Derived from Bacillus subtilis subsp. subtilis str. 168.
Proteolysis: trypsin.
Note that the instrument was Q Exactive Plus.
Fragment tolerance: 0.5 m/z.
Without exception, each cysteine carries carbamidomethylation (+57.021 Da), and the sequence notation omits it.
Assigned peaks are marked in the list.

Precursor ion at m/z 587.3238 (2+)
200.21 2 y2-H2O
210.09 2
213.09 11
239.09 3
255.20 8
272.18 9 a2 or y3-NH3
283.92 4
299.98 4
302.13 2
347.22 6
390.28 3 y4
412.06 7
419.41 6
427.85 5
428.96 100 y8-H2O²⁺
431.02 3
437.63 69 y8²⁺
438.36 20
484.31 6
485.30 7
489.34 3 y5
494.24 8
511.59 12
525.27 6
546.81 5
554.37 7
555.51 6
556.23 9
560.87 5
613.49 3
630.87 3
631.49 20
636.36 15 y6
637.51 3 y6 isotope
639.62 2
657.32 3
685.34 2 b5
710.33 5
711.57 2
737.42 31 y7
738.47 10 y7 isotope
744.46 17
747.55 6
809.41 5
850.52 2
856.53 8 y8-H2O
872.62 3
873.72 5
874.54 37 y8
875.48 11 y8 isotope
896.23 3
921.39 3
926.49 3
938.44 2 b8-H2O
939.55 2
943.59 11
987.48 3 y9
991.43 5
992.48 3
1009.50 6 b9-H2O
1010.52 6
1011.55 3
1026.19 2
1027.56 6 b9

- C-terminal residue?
  K (lysine).

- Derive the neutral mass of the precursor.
  Result 1172.633 Da; calc: (m/z − 1.00728) × 2.

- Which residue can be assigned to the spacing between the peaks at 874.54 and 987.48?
  Measured gap 112.94 versus residue mass 113.08: a match to leucine or isoleucine (L/I).

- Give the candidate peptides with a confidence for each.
  - WLHTFVTAAK, probability 99%

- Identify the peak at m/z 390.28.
  m/z 390.28 = y4; the last 4 residues (TAAK), charge 1+.

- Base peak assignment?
  Assignment for m/z 428.96: y8-H2O²⁺, i.e. the last 8 residues (HTFVTAAK), charge 2+ after loss of water.

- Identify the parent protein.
  HTH-type transcriptional regulator CitR (citR, P39127), residues 5 to 14.